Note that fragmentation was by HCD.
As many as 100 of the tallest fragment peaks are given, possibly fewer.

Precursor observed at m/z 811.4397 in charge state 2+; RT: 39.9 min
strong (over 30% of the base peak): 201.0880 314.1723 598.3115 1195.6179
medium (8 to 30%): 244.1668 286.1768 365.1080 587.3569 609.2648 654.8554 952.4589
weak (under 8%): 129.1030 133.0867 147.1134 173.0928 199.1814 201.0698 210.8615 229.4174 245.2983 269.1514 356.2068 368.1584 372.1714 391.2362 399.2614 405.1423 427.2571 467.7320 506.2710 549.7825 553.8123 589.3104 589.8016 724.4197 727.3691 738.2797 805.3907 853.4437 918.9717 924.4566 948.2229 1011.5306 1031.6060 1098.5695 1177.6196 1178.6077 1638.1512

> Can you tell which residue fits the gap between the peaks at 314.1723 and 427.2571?
Observed 113.0848, residue mass 113.0841, matched to leucine or isoleucine (L/I).

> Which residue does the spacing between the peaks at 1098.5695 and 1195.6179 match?
It works out to 97.0484, which fits proline (P) (residue mass 97.0528).

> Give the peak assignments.
1195.6179 y11+, 314.1723 b3+, 201.0880 b2+, 598.3115 y11++, 587.3569 y5+, 286.1768 a3+, 244.1668 y2+, 609.2648 internal PSGTEH, 654.8554 y12++, 1011.5306 y9+, 1098.5695 y10+, 724.4197 y6+, 399.2614 a4+, 368.1584 internal TEH, 391.2362 y3+, 173.0928 a2+, 506.2710 y9++, 589.3104 y11-H2O++, 549.7825 y10++, 427.2571 b4+, 589.8016 y11-NH3++, 129.1030 y1-H2O+, 147.1134 y1+

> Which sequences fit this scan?
AEIIPSGTEHPVFPK
Assignment confidence: 0.99